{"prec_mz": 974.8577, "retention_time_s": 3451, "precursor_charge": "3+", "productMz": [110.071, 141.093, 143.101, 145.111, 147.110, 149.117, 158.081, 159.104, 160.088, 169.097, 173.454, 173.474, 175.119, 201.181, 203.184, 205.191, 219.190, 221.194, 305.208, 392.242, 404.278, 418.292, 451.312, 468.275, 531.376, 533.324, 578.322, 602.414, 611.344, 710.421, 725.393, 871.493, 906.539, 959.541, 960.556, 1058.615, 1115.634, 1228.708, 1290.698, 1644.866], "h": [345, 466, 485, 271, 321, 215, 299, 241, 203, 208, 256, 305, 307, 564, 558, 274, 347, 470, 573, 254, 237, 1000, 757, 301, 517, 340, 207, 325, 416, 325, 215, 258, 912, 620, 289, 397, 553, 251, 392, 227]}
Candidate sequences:
1. [iTRAQ8plex]-IIAQNDVGLSETSPASEPVVC[Carbamidomethyl]K[iTRAQ8plex]	0.99
Chemical formula: C112[13C]14H212N32[15N]2O42S
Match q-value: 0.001
Neutral mass: 2921.551 Da
Stretches of unproven order: Q4-D6, S10-S13, P14-E17, P18-V19
Marked peaks: int PA = 169.10, b1 = 418.29, y1 = 451.31, b2 = 531.38, b3 = 602.41, y2 = 611.34, y3 = 710.42, y5 = 906.54, b6 = 959.54, b7 = 1058.62, b8 = 1115.63, b9 = 1228.71, y9 = 1290.70

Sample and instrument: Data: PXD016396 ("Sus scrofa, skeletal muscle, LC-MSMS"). Species sampled: Sus scrofa domesticus. Sample details: run type: fraction series; strain: Duroc x Landrace x Large White crossbred; material: longissimus dorsi skeletal muscle; multiplexed diets: control (1.31% lysine), lysine deficiency (0.83% lysine), lysine rescue, pooled reference; fraction: 12. The protease here was trypsin. Mass spectrometer Orbitrap Fusion, fragmentation HCD.